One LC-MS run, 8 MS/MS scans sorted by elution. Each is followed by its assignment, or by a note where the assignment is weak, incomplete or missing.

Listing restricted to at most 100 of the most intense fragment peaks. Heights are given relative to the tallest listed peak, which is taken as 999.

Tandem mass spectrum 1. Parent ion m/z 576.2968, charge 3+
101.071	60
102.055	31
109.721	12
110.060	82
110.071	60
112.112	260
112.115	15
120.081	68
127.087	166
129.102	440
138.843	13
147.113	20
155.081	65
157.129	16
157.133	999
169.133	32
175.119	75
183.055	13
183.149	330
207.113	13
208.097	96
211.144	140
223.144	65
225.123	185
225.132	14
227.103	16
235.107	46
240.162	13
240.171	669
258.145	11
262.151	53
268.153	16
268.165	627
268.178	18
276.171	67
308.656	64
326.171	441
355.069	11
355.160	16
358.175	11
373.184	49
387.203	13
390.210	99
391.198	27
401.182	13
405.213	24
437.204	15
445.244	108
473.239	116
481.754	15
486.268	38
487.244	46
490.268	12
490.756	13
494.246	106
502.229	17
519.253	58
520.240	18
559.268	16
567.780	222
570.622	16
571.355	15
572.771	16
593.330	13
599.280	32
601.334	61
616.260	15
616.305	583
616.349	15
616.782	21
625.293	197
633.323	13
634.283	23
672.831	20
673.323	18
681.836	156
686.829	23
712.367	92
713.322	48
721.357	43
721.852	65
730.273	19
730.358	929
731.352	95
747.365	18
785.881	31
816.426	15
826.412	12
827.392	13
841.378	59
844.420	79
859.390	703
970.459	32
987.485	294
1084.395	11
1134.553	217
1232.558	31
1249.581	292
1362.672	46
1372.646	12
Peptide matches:
- [+26.0157]-LQPLDFKENPEQSR (strong, 85%)
- none of these (very weak, 15%)
Precursor mass error: -0.0 ppm; Matched intensity: 63%; Bonds covered: 11 of 13
Fragment annotation: 101.071 [imm. Q], 102.055 [imm. E], 112.112 [a(1)], 120.081 [imm. F], 175.119 [y(1)], 183.149 [internal PL-28], 211.144 [internal PL], 227.103 [internal PE], 240.171 [a(2)], 258.145 [internal KE], 262.151 [y(2)], 268.165 [b(2)], 276.171 [internal FK], 308.656 [y(5)^2], 326.171 [internal PLD], 355.160 [internal PEQ], 373.184 [y(3)-17], 387.203 [internal FKE-18], 390.210 [y(3)], 391.198 [internal DFK], 405.213 [internal FKE], 473.239 [internal PLDF], 487.244 [y(12)^3], 490.268 [b(8)-18^2], 490.756 [b(8)-17^2], 494.246 [y(8)^2], 502.229 [y(4)-17], 519.253 [y(4)], 520.240 [internal DFKE], 559.268 [y(9)-17^2], 567.780 [y(9)^2], 570.622 [precursor-17^3], 593.330 [b(5)], 599.280 [y(5)-17], 601.334 [internal PLDFK], 616.305 [y(5)], 616.782 [y(10)-17^2], 625.293 [y(10)^2], 672.831 [y(11)-18^2], 673.323 [y(11)-17^2], 681.836 [y(11)^2], 713.322 [y(6)-17], 721.357 [y(12)-18^2], 721.852 [y(12)-17^2], 785.881 [y(13)-17^2], 841.378 [y(7)-18], 859.390 [y(7)], 970.459 [y(8)-17], 987.485 [y(8)], 1134.553 [y(9)], 1232.558 [y(10)-17], 1249.581 [y(10)], 1362.672 [y(11)]

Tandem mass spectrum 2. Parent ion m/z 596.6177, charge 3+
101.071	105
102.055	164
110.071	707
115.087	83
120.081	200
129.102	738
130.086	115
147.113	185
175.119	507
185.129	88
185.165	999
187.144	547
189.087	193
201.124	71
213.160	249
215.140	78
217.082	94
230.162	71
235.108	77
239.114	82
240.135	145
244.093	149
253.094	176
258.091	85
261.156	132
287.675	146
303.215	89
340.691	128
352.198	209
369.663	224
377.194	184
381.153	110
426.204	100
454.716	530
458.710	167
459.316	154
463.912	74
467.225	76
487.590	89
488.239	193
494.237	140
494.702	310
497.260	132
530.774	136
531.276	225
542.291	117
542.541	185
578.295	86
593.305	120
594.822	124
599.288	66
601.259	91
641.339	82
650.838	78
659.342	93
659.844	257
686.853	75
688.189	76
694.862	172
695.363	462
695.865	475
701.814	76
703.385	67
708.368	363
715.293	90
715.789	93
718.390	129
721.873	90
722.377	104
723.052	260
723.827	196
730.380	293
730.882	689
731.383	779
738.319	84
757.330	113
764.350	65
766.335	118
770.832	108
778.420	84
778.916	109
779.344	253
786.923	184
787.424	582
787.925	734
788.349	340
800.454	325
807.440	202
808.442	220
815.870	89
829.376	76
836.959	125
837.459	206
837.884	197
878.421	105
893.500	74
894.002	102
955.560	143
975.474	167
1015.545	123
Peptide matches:
- LVESGFTTDPVTIENK, carrying a calcium ion in place of two protons (+37.947 Da) at an undetermined site (weak, 40%)
- none of these (weak, 60%)
Fragment annotation: 102.055 [imm. E], 120.081 [imm. F], 129.102 [y(1)-18], 130.086 [y(1)-17], 147.113 [y(1)], 185.165 [a(2)], 213.160 [b(2)], 261.156 [y(2)], 723.827 [y(13)^2], 779.344 [y(14)-18^2], 788.349 [y(14)^2], 800.454 [y(7)], 829.376 [y(15)-17^2], 837.884 [y(15)^2]

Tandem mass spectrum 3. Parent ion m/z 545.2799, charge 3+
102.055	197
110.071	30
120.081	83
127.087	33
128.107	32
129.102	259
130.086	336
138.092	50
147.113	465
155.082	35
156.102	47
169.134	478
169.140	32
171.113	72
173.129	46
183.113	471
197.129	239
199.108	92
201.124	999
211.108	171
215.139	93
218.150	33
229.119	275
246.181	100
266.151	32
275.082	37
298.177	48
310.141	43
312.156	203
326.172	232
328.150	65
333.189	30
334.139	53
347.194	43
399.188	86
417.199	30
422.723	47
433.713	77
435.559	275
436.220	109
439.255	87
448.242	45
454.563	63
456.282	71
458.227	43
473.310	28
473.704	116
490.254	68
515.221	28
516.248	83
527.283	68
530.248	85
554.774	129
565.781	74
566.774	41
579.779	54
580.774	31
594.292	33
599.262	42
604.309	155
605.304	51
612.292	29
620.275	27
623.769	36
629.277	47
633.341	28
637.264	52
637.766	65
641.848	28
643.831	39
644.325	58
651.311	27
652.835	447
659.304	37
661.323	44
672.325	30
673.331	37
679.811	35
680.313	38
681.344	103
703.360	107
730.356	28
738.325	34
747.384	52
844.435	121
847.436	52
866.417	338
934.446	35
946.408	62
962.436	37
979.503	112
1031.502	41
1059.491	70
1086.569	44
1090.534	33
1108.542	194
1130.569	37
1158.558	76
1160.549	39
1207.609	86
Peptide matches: unassigned

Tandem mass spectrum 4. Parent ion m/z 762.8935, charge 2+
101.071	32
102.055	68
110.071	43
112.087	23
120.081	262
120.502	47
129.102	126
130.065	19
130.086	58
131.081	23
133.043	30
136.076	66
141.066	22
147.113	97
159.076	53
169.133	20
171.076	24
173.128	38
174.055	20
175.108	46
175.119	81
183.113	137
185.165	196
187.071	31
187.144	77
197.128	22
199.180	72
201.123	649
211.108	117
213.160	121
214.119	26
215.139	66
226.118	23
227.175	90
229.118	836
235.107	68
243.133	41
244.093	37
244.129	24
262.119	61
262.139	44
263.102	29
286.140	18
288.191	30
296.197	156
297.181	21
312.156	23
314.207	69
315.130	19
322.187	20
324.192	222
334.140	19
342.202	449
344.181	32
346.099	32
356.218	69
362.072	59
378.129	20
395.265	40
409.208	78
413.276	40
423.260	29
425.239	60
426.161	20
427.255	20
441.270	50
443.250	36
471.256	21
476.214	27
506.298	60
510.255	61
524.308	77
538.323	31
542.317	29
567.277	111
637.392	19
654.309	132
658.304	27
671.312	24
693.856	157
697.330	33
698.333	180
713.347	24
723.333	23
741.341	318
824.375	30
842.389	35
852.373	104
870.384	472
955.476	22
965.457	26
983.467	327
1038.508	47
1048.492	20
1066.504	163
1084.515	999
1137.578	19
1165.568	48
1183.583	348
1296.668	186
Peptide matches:
- EVLVTIESSGTFS[+27.9949]K (strong, 90%)
Precursor mass error: +0.4 ppm; Matched intensity: 76%; Bonds covered: 12 of 13
Fragment annotation: 102.055 [a(1)], 120.081 [imm. F], 129.102 [y(1)-18], 130.086 [y(1)-17], 131.081 [internal GT-28], 141.066 [internal GT-18], 147.113 [y(1)], 159.076 [internal GT], 185.165 [internal VL-28], 187.144 [internal TI-28], 197.128 [internal TI-18], 201.123 [a(2)], 211.108 [b(2)-18], 213.160 [internal VL], 215.139 [internal TI], 229.118 [b(2)], 235.107 [internal FS[+27.9949]-28], 243.133 [internal IE], 244.129 [y(2)-18], 262.139 [y(2)], 263.102 [internal FS[+27.9949]], 314.207 [a(3)], 324.192 [b(3)-18], 342.202 [b(3)], 344.181 [internal TIE], 409.208 [y(3)], 413.276 [a(4)], 423.260 [b(4)-18], 441.270 [b(4)], 443.250 [internal VTIE], 510.255 [y(4)], 524.308 [b(5)-18], 542.317 [b(5)], 567.277 [y(5)], 637.392 [b(6)-18], 654.309 [y(6)], 723.333 [y(7)-18], 741.341 [y(7)], 852.373 [y(8)-18], 870.384 [y(8)], 965.457 [y(9)-18], 983.467 [y(9)], 1066.504 [y(10)-18], 1084.515 [y(10)], 1165.568 [y(11)-18], 1183.583 [y(11)], 1296.668 [y(12)]

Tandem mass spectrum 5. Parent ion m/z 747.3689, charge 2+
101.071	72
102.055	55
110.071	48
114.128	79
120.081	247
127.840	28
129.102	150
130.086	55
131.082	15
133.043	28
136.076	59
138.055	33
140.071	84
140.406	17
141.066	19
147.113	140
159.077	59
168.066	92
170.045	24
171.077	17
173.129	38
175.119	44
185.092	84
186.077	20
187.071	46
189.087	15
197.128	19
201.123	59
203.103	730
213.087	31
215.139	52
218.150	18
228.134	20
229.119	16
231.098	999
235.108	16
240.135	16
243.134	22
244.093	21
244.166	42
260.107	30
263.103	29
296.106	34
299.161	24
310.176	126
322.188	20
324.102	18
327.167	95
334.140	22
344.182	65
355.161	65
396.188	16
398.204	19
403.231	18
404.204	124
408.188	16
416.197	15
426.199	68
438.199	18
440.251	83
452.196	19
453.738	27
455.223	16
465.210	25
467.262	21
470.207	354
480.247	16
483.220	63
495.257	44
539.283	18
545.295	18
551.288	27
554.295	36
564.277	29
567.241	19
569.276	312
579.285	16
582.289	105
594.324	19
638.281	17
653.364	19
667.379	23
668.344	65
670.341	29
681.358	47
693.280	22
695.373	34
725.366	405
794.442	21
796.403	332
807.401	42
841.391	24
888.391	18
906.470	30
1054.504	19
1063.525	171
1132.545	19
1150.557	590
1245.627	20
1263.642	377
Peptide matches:
- TELSN[-17.0265]GLAGVVC[+57.0215]YK (moderate, 75%)
- none of these (very weak, 25%)
Fragment annotation: 102.055 [imm. E], 129.102 [y(1)-18], 130.086 [y(1)-17], 133.043 [imm. C(cam)], 136.076 [imm. Y], 147.113 [y(1)], 173.129 [internal LS-28], 201.123 [internal LS], 203.103 [a(2)], 213.087 [b(2)-18], 215.139 [internal EL-28], 228.134 [internal AGV], 231.098 [b(2)], 243.134 [internal EL], 260.107 [internal VC[+57.0215]], 296.106 [internal C[+57.0215]Y-28], 310.176 [y(2)], 324.102 [internal C[+57.0215]Y], 344.182 [b(3)], 355.161 [internal LSN[-17.0265]G], 416.197 [internal GVVC[+57.0215]], 452.196 [y(3)-18], 470.207 [y(3)], 567.241 [b(6)-18], 569.276 [y(4)], 668.344 [y(5)], 725.366 [y(6)], 796.403 [y(7)], 1063.525 [y(10)], 1132.545 [y(11)-18], 1150.557 [y(11)], 1245.627 [y(12)-18], 1263.642 [y(12)]

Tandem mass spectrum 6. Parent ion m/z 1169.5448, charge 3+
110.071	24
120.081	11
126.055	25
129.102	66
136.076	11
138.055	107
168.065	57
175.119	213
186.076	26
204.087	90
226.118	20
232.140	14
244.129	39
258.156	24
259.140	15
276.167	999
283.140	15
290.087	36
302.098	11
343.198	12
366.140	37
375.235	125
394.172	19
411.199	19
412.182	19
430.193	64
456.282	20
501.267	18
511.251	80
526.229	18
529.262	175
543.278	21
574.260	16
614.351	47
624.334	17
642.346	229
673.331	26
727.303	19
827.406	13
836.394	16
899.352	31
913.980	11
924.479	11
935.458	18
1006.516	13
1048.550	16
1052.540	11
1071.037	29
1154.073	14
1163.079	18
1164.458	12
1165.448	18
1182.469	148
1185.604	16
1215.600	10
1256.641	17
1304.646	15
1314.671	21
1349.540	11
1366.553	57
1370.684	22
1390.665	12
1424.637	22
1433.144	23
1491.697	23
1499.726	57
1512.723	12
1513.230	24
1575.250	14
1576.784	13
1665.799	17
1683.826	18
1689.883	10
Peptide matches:
- ADDKVLPGQQYVYVLHANEPSPGEGDSNC[+47.9847]VTR (strong, 90%)
Precursor mass error: +2.0 ppm; Matched intensity: 77%; Bonds covered: 19 of 31
Fragment annotation: 110.071 [imm. H], 136.076 [imm. Y], 175.119 [y(1)], 244.129 [internal DK], 258.156 [y(2)-18], 259.140 [y(2)-17], 276.167 [y(2)], 283.140 [internal PGQ], 302.098 [b(3)], 343.198 [internal DKV], 375.235 [y(3)], 411.199 [internal PGQQ], 412.182 [b(4)-18], 430.193 [b(4)], 456.282 [internal DKVL], 501.267 [a(5)], 511.251 [b(5)-18], 526.229 [y(4)], 529.262 [b(5)], 574.260 [internal PGQQY], 614.351 [a(6)], 624.334 [b(6)-18], 642.346 [b(6)], 673.331 [internal PGQQYV], 727.303 [y(6)], 899.352 [y(8)], 913.980 [b(16)^2], 924.479 [b(9)], 1006.516 [b(18)^2], 1052.540 [b(10)], 1071.037 [b(19)^2], 1154.073 [b(21)-18^2], 1163.079 [b(21)^2], 1164.458 [y(11)-18], 1165.448 [y(11)-17], 1182.469 [y(11)], 1215.600 [b(11)], 1304.646 [b(24)^2], 1314.671 [b(12)], 1349.540 [y(13)-17], 1366.553 [y(13)], 1390.665 [b(26)^2], 1424.637 [y(26)-17^2], 1433.144 [y(26)^2], 1689.883 [b(15)]

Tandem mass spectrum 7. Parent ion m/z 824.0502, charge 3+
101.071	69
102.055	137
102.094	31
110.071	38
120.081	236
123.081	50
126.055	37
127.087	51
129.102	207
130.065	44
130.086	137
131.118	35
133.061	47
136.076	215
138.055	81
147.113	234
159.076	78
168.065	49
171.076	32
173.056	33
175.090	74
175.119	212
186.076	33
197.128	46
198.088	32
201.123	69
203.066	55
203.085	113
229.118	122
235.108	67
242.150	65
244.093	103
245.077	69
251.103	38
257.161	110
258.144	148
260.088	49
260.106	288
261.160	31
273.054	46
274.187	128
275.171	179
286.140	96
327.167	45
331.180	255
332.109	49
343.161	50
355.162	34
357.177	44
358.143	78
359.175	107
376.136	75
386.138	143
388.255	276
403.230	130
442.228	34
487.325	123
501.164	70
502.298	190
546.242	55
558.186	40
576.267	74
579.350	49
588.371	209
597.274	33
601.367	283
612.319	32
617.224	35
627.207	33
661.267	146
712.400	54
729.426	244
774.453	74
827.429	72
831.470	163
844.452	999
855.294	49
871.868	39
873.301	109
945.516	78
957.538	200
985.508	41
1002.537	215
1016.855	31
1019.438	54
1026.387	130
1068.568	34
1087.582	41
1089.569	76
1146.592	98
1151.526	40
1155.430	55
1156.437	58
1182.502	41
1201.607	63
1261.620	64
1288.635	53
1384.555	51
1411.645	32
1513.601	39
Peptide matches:
- AMGVPM[+15.9949]MGLDYSDEIN[+0.9840]QVVEVR (weak, 45%)
- AMGVPMM[+15.9949]GLDYSDEIN[+0.9840]QVVEVR (weak, 45%)
- AMGVP[+15.9949]MMGLDYSDEIN[+0.9840]QVVEVR (very weak, 5%)
These differ only in where the modification sits.
Fragment annotation (best match): 101.071 [imm. Q], 102.055 [imm. E], 136.076 [imm. Y], 175.090 [a(2)], 175.119 [y(1)], 203.085 [b(2)], 257.161 [y(2)-17], 260.106 [b(3)], 274.187 [y(2)], 286.140 [internal GLD], 331.180 [a(4)], 332.109 [internal SDE], 343.161 [internal N[+0.9840]QV], 357.177 [internal IN[+0.9840]Q], 359.175 [b(4)], 376.136 [internal PM[+15.9949]M], 403.230 [y(3)], 442.228 [internal N[+0.9840]QVV], 502.298 [y(4)], 546.242 [internal PM[+15.9949]MGL], 601.367 [y(5)], 661.267 [internal PM[+15.9949]MGLD], 712.400 [y(6)-17], 729.426 [y(6)], 827.429 [y(7)-17], 844.452 [y(7)], 957.538 [y(8)], 1019.438 [b(10)], 1068.568 [y(9)-18], 1182.502 [b(11)], 1201.607 [y(10)], 1288.635 [y(11)], 1384.555 [b(13)], 1513.601 [b(14)]

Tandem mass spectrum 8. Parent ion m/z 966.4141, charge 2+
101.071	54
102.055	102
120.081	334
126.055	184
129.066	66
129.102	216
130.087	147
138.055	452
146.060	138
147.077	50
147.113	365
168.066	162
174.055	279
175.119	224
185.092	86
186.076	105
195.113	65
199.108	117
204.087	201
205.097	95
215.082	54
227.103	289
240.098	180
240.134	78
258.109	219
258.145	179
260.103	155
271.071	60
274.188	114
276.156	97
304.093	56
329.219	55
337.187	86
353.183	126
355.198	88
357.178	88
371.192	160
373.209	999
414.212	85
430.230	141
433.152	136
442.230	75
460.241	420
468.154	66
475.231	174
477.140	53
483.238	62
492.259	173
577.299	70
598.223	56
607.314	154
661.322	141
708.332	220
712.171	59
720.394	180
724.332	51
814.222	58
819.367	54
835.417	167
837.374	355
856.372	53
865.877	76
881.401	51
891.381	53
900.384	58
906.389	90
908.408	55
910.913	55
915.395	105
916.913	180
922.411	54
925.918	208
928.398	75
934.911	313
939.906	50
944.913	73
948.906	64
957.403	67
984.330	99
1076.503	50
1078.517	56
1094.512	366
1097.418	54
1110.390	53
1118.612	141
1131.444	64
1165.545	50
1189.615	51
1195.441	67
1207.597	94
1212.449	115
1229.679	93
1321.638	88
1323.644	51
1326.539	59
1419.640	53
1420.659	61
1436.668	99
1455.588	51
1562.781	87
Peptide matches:
- EQLQDM[+15.9949]GLIDLFSPEK with an iron(III) ion in place of three protons (+52.911 Da) (unlocalised) (strong, 90%)
Fragment annotation: 101.071 [imm. Q], 102.055 [a(1)], 120.081 [imm. F], 129.102 [y(1)-18], 130.087 [y(1)-17], 147.113 [y(1)], 240.098 [b(2)-18], 258.109 [b(2)], 258.145 [y(2)-18], 276.156 [y(2)], 353.183 [b(3)-18], 355.198 [y(3)-18], 371.192 [b(3)], 373.209 [y(3)], 442.230 [y(4)-18], 460.241 [y(4)], 607.314 [y(5)], 720.394 [y(6)], 814.222 [b(6)], 835.417 [y(7)], 957.403 [precursor-18^2], 984.330 [b(8)], 1097.418 [b(9)], 1118.612 [y(10)], 1212.449 [b(10)]

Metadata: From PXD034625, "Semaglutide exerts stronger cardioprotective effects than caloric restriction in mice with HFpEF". The analysed material came from Mus musculus. Sample conditions: material: blood plasma. Digestion of the proteins employed trypsin. Spectra were acquired by HCD fragmentation.